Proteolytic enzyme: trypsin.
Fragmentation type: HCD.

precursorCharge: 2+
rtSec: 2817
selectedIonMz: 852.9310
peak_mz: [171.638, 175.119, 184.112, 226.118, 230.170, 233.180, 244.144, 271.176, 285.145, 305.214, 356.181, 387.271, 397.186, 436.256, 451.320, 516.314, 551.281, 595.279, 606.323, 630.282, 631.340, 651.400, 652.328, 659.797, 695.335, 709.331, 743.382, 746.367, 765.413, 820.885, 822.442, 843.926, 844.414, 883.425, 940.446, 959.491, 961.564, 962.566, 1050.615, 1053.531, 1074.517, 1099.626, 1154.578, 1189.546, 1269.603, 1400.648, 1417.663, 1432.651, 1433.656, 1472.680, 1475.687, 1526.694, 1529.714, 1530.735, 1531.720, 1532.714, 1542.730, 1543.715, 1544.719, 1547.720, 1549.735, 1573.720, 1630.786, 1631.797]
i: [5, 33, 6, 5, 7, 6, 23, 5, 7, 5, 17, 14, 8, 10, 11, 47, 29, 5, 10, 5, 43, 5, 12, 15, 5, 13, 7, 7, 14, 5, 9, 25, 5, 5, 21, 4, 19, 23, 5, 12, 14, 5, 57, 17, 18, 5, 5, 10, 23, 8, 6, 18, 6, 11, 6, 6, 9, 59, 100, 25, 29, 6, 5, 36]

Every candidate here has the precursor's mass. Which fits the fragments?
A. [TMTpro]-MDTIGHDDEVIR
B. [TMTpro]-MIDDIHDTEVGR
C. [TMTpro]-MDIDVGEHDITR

Candidate A: [TMTpro]-MDTIGHDDEVIR. How many b and y ions does each candidate match? 23 for A, 4 for B and 6 for C.

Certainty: near certain
Labelled peaks: 1154.58 [y10], 516.31 [y4], 631.34 [y5], 175.12 [y1], 551.28 [b2], 843.93 [prec-H2O²⁺], 940.45 [y8], 1269.60 [y11], 1189.55 [b8], 659.80 [b9²⁺], 1074.52 [b7], 387.27 [y3], 765.41 [b4], 709.33 [b10²⁺], 652.33 [b3], 1053.53 [y9], 1530.74 [b11], 436.26 [b1], 822.44 [b5], 746.37 [y6], 305.21 [tag ion], 595.28 [b8²⁺], 883.43 [y7], 844.41 [prec-NH3²⁺], 1417.66 [b10], 271.18 [y2-NH3], 959.49 [b6]